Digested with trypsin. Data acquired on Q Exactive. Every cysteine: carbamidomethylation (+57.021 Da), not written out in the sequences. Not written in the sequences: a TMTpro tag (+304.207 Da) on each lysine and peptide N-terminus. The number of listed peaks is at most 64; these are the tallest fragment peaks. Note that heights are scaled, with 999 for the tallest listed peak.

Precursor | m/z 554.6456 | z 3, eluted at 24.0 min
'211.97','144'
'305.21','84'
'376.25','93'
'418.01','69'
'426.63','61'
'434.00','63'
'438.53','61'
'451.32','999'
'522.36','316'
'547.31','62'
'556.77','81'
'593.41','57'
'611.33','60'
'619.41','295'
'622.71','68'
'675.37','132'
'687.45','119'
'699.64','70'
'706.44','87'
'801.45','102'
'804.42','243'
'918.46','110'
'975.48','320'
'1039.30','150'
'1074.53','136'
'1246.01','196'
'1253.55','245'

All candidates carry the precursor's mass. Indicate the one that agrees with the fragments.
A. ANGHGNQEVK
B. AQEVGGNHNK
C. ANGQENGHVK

Choose C, ANGQENGHVK. Compare the matched b and y ions: 4 for A, 2 for B and 9 for C.

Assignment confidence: firm, 99%
Peak annotations: 305.21 tag ion; 376.25 b1+; 451.32 y1+; 547.31 b3+; 556.77 b8++; 675.37 b4+; 687.45 y3+; 804.42 b5+; 918.46 b6+; 975.48 b7+